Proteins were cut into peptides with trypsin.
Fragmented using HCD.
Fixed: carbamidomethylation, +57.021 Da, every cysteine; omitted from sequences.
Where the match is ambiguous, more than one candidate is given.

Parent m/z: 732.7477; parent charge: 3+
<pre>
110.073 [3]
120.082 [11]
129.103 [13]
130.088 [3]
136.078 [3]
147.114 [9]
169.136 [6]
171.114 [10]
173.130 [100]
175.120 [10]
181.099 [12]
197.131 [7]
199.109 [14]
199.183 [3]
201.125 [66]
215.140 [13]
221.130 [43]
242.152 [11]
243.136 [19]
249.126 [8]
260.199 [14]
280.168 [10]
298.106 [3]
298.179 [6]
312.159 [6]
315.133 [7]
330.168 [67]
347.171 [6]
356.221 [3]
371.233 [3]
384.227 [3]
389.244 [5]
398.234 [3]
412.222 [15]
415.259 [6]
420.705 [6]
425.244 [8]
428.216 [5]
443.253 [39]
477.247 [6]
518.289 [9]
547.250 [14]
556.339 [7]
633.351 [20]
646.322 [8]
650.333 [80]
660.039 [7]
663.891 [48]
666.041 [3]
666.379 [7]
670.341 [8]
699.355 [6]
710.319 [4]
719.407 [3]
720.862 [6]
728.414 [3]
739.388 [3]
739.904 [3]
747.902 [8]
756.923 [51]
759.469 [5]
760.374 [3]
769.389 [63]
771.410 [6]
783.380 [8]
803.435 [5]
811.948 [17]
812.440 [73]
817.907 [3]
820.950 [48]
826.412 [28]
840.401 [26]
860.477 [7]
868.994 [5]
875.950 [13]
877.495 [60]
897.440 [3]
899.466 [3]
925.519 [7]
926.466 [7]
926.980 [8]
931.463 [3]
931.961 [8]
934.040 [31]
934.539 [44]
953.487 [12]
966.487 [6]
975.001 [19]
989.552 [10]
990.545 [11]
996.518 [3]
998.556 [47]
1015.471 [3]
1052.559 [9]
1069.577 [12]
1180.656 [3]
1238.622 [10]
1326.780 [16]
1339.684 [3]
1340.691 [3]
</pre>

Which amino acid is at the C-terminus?
The residue is lysine (K).

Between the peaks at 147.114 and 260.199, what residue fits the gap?
The spacing of 113.085 matches leucine or isoleucine (L/I), whose residue mass is 113.084.

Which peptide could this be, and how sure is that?
SLELIQGEPLNKDKIEELK (high)

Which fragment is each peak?
y(1): 147.114
y(2): 260.199
y(3): 389.244
y(4): 518.289
y(6): 759.469
y(11): 1326.780
y(11)++: 663.891
y(12)++: 728.414
y(13)++: 756.923
y(14)++: 820.950
y(15)++: 877.495
y(16)++: 934.040
y(17)++: 998.556
y(17)+++: 666.041
b(2): 201.125
b(3): 330.168
b(4): 443.253
b(5): 556.339
y(1)-H2O: 129.103
y(1)-NH3: 130.088
y(3)-H2O: 371.233
y(12)-H2O++: 719.407
y(14)-H2O++: 811.948
y(14)-NH3++: 812.440
y(16)-NH3++: 925.519
y(17)-H2O++: 989.552
b(3)-H2O: 312.159
b(4)-H2O: 425.244
a(2): 173.130
a(4): 415.259
internal LE-CO: 215.140
internal IQ: 242.152
internal LE: 243.136
internal QGE: 315.133
internal LEL: 356.221
internal IQGE: 428.216
y(16)++ isotope: 934.539